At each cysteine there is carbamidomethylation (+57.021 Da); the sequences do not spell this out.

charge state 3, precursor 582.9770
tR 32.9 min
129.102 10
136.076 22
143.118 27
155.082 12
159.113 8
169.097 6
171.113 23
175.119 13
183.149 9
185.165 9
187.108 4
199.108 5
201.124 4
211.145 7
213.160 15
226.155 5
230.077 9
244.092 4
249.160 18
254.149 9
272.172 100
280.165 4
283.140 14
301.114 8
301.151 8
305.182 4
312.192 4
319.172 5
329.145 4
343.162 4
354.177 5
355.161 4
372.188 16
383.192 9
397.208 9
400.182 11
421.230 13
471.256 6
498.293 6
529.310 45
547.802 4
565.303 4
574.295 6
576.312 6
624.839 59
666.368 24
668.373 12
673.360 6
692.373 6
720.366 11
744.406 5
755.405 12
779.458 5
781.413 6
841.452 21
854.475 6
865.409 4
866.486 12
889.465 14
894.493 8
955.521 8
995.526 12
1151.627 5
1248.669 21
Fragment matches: {"143.118": "a2", "171.113": "b2", "175.119": "y1", "230.077": "int(GDG)", "244.092": "int(AGD)", "254.149": "int(GVP)", "301.114": "int(AGDG)", "319.172": "y3", "329.145": "int(GDGV)", "343.162": "b4", "372.188": "a5", "383.192": "int(PGVE)", "400.182": "b5", "529.310": "y5", "547.802": "y10++", "576.312": "y11++", "624.839": "y12++", "666.368": "y6", "779.458": "y7", "866.486": "y8", "995.526": "y9", "1151.627": "y11", "1248.669": "y12"}
Assignment: VAGDGVPGVESLHPISGR
Conf.: 99%
Formula: C75H123N23O25
Precursor error: +1.8 ppm
Matched intensity: 43%
Bonds covered: 13 of 17
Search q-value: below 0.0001
Precursor neutral mass: 1745.909 Da
Stretches of unproven order: V1-A2, G3-D4, P14-I15, S16-G17

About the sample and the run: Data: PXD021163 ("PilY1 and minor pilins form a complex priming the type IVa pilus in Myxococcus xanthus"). Species: Myxococcus xanthus DK 1622. Sample details: strain: DK1622 derivative. The peptides result from digestion with trypsin. Measured on Q Exactive.